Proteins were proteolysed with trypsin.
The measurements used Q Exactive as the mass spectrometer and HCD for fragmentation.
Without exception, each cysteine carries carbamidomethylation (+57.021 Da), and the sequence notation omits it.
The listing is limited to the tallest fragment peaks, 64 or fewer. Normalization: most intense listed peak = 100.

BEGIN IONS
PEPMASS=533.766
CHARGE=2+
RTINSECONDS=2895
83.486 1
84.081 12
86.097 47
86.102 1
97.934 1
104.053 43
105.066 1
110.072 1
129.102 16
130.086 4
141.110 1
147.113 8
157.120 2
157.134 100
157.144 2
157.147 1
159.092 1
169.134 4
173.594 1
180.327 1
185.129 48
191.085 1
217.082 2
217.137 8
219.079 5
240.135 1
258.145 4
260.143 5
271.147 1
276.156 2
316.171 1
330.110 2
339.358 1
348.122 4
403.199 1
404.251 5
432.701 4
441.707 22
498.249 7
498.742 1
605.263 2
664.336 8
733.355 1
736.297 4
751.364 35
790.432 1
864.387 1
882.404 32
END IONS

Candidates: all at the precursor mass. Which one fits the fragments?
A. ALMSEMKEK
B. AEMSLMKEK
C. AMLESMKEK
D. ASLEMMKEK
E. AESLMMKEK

Select A (ALMSEMKEK).

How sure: confident
Matched peaks: 157.13 [a2], 185.13 [b2], 86.10 [immonium L/I], 104.05 [immonium M], 751.36 [y6], 882.40 [y7], 441.71 [y7++], 129.10 [y1-H2O], 84.08 [immonium K-NH3], 147.11 [y1], 664.34 [y5], 498.25 [y8++], 404.25 [y3], 260.14 [MK internal], 219.08 [MS internal], 348.12 [MSE internal], 130.09 [y1-NH3], 432.70 [y7-H2O++], 258.15 [y2-H2O], 330.11 [MSE-H2O internal], 276.16 [y2], 217.08 [SE internal], 733.36 [y6-H2O], 191.09 [MS-CO internal], 316.17 [b3], 403.20 [b4]